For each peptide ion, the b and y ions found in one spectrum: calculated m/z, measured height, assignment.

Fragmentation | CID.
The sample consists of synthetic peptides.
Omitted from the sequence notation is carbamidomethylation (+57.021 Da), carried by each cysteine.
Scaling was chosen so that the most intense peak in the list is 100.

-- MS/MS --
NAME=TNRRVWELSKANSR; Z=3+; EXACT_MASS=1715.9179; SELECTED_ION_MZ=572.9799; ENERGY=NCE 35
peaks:
175.119   24 = y1
216.098   7 = b2
224.119   3 = y4(2+)
262.151   6 = y2
264.654   12 = b4(2+)
288.167   15 = y5(2+)
314.188   8 = b5(2+)
331.683   15 = y6(2+)
372.199   12 = b3
376.194   15 = y3
388.225   21 = y7(2+)
407.228   10 = b6(2+)
447.231   58 = y4
452.746   17 = y8(2+)
471.749   100 = b7(2+)
528.291   49 = b8(2+)
528.300   49 = b4
575.326   3 = y5
595.320   5 = y10(2+)
627.369   15 = b5
635.854   16 = b10(2+)
662.358   67 = y6
671.373   19 = b11(2+)
673.370   23 = y11(2+)
728.394   25 = b12(2+)
751.421   8 = y12(2+)
771.910   26 = b13(2+)
775.442   71 = y7
808.442   3 = y13(2+)
813.448   4 = b6
904.485   20 = y8
942.490   5 = b7
1055.574   1 = b8
1090.564   4 = y9
1142.607   1 = b9
1189.632   4 = y10

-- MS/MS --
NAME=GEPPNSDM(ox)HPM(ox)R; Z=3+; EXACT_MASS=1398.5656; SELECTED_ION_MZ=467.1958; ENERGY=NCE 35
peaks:
175.119   1 = y1
187.071   100 = b2
278.637   1 = y4(2+)
284.124   6 = b3
352.154   26 = y5(2+)
381.177   1 = b4
409.668   5 = y6(2+)
419.207   2 = y3
453.184   5 = y7(2+)
510.205   5 = y8(2+)
539.717   1 = b10(2+)
558.732   51 = y9(2+)
697.279   3 = b7
703.301   1 = y5
905.360   1 = y7
981.373   1 = b9

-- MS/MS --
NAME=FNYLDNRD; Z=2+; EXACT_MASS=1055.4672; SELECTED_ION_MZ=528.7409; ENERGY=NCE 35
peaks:
260.112   1 = y4(2+)
262.119   52 = b2
290.146   3 = y2
316.654   1 = y5(2+)
398.185   11 = y6(2+)
404.189   31 = y3
425.182   41 = b3
455.207   4 = y7(2+)
462.222   12 = b7(2+)
519.216   85 = y4
538.266   6 = b4
632.300   70 = y5
653.293   14 = b5
767.336   1 = b6
795.363   100 = y6
909.406   6 = y7
923.437   1 = b7